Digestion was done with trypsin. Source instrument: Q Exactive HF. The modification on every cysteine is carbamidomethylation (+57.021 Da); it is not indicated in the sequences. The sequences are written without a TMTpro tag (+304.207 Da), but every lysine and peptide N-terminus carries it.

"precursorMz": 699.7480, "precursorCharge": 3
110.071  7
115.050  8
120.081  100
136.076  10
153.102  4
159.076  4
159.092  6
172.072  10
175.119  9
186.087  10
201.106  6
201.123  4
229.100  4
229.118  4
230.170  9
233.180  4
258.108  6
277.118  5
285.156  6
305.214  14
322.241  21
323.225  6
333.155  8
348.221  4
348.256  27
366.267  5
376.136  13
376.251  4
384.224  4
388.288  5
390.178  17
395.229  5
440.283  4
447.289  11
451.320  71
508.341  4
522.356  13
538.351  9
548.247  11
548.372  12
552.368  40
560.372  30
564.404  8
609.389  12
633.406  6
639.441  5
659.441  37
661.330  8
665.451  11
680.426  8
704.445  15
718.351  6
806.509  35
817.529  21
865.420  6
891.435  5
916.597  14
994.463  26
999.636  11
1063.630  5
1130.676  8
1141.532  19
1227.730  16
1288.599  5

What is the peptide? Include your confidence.
#1 AAIVFPMM[+15.9949]VLALVFVR, high
#2 AAIVFPM[+15.9949]MVLALVFVR, very low
The site of the modification is ambiguous.

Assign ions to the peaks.
  120.08 F immonium
  175.12 y1
  305.21 whole tag
  348.26 a1
  376.14 int PMM[+15.9949]
  376.25 b1
  447.29 b2
  560.37 b3
  633.41 y5
  659.44 b4
  704.45 y6
  806.51 b5
  817.53 y7
  916.60 y8
  999.64 y9-CH4SO
  1063.63 y9
  1130.68 y10-CH4SO
  1227.73 y11-CH4SO

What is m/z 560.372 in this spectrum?
That's b3 at m/z 560.372, in other words the first 3 residues (AAI), charge 1+.

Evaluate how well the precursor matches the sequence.
The calculated value is m/z 699.7478, and the resulting error is +0.3 ppm.